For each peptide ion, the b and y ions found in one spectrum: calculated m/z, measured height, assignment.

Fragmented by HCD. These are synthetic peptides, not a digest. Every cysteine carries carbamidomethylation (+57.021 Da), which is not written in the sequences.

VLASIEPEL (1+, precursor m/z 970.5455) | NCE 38
132.102; 0.04 <y1>
213.160; 1.00 <b2>
261.145; 0.10 <y2>
284.197; 0.29 <b3>
358.197; 0.52 <y3>
371.229; 0.27 <b4>

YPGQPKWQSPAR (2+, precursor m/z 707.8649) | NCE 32
175.119; 0.09 <y1>
246.156; 0.01 <y2>
261.123; 0.12 <b2>
318.145; 0.11 <b3>
336.179; 0.03 <b6(2+)>
343.209; 0.08 <y3>
430.241; 0.11 <y4>
436.741; 0.03 <y7(2+)>
446.203; 0.30 <b4>
485.267; 0.17 <y8(2+)>
543.256; 0.01 <b5>
549.296; 0.03 <y9(2+)>
558.299; 0.12 <y5>
577.807; 0.11 <y10(2+)>
626.333; 0.63 <y11(2+)>
671.351; 0.02 <b6>
744.379; 0.24 <y6>
857.430; 0.01 <b7>
872.474; 0.07 <y7>
969.526; 1.00 <y8>
985.489; 0.01 <b8>
1072.521; 0.01 <b9>
1097.585; 0.04 <y9>
1154.607; 0.19 <y10>
1240.611; 0.01 <b11>
1251.659; 0.02 <y11>

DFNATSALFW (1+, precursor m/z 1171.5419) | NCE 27
205.097; 0.05 <y1>
263.103; 0.08 <b2>
352.166; 0.33 <y2>
377.146; 0.43 <b3>
448.183; 0.63 <b4>
465.250; 0.06 <y3>
536.287; 0.04 <y4>
549.230; 0.47 <b5>
623.319; 0.04 <y5>
636.262; 0.20 <b6>
707.299; 0.90 <b7>
724.366; 0.04 <y6>
820.384; 1.00 <b8>
967.452; 0.33 <b9>

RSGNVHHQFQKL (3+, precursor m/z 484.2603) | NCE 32
132.102; 0.17 <y1>
260.197; 0.19 <y2>
326.170; 0.11 <b6(2+)>
394.699; 0.38 <b7(2+)>
400.724; 0.21 <y6(2+)>
458.728; 1.00 <b8(2+)>
514.273; 0.32 <b5>
532.263; 0.64 <b9(2+)>
596.292; 0.58 <b10(2+)>
651.332; 0.68 <b6>
660.339; 0.18 <b11(2+)>
788.391; 0.18 <b7>
800.441; 0.12 <y6>

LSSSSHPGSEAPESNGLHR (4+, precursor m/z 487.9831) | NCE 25
156.593; 0.01 <y2(2+)>
175.119; 0.02 <y1>
201.123; 0.22 <b2>
241.645; 0.01 <y4(2+)>
298.667; 0.01 <y5(2+)>
312.178; 0.03 <y2>
342.183; 0.04 <y6(2+)>
425.262; 0.02 <y3>
450.885; 0.12 <y13(3+)>
455.230; 0.30 <y8(2+)>
490.749; 0.04 <y9(2+)>
496.571; 0.03 <y14(3+)>
520.736; 0.02 <b11(2+)>
525.582; 0.03 <y15(3+)>
554.592; 0.06 <y16(3+)>
569.262; 0.01 <b12(2+)>
583.603; 0.95 <y17(3+)>
596.326; 0.05 <y5>
599.278; 0.02 <b6>
612.614; 1.00 <y18(3+)>
675.823; 0.17 <y13(2+)>
683.358; 0.09 <y6>
696.331; 0.07 <b7>
744.353; 0.02 <y14(2+)>
812.401; 0.03 <y7>
831.385; 0.01 <y16(2+)>
909.454; 0.08 <y8>
1040.464; 0.01 <b11>

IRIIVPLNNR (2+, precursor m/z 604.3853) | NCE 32
175.119; 0.70 <y1>
270.192; 0.25 <b2>
289.162; 0.07 <y2>
346.745; 0.06 <b6(2+)>
383.277; 0.06 <b3>
496.361; 0.12 <b4>
547.843; 0.20 <y9(2+)>
595.429; 0.54 <b5>
613.342; 0.76 <y5>
712.410; 0.31 <y6>
805.566; 0.17 <b7>
825.494; 0.36 <y7>
919.609; 0.16 <b8>
938.578; 1.00 <y8>
1033.652; 0.13 <b9>